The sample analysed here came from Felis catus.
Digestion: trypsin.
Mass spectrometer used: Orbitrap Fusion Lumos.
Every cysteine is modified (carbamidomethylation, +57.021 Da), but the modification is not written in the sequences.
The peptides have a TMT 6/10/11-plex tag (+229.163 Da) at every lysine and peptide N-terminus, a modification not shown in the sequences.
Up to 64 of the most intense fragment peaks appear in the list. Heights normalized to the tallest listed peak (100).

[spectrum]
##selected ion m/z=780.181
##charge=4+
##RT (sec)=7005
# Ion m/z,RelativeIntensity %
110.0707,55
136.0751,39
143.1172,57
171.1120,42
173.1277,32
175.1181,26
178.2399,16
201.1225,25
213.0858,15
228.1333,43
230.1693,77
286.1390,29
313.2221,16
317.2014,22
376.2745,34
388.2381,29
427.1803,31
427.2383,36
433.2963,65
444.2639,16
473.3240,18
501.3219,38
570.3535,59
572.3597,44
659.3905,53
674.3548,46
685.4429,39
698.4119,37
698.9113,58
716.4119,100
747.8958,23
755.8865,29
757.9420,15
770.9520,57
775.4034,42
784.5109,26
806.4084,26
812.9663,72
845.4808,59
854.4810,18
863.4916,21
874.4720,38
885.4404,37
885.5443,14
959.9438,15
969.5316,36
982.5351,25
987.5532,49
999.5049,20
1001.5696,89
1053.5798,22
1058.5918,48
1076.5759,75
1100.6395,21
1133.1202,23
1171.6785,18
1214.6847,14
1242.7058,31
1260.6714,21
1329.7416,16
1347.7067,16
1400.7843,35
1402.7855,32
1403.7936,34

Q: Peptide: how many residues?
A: The peptide has 23 residues.

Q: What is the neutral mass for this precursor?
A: 3116.695 Da, the result of (m/z minus 1.00728) times 4.

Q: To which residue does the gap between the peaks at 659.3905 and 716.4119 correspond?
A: The gap is 57.0214, which matches glycine (G), residue mass 57.0215.

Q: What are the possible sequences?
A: VDVKGPNLDIDTPDVDIHGPEGK - secure, 99%

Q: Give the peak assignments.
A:
mz,ion
716.4119,y5
230.1693,tag ion
1076.5759,b16²⁺
812.9663,b11²⁺
433.2963,y2
698.9113,b9²⁺
110.0707,immonium H
659.3905,y4
572.3597,internal DVK
427.2383,y6²⁺
969.5316,b14²⁺
376.2745,y1
427.1803,internal PDVD
1133.1202,b17²⁺
863.4916,b12²⁺
854.4810,b12-H2O²⁺
444.2639,b2